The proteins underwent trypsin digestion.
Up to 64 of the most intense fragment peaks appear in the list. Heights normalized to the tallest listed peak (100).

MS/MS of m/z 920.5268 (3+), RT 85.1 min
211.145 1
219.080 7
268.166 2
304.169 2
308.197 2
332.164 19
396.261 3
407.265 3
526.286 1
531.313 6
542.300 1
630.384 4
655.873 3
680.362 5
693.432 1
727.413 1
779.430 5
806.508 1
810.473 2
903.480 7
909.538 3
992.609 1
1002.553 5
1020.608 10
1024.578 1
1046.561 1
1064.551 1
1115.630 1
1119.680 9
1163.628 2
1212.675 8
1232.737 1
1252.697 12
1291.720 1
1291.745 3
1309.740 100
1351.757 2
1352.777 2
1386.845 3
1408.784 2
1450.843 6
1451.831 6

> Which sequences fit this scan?
M[+15.9949]ALPIGKPTVLDVVPPLVGTDVPSTVK
Assignment confidence: 99%

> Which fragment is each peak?
internal-LP at 211.145, b2 at 219.080, b3-CH4SO at 268.166, a3 at 304.169, internal-PPL at 308.197, b3 at 332.164, internal-PIGK at 396.261, internal-VPPL at 407.265, internal-PTVLD at 526.286, y5 at 531.313, b5 at 542.300, y6 at 630.384, b7 at 727.413, y9 at 903.480, y10 at 1002.553, b10 at 1024.578, y11 at 1115.630, b11-H2O at 1119.680, y12 at 1212.675, b12 at 1252.697, y13-H2O at 1291.720, y13 at 1309.740, b13 at 1351.757, y14 at 1408.784, b14 at 1450.843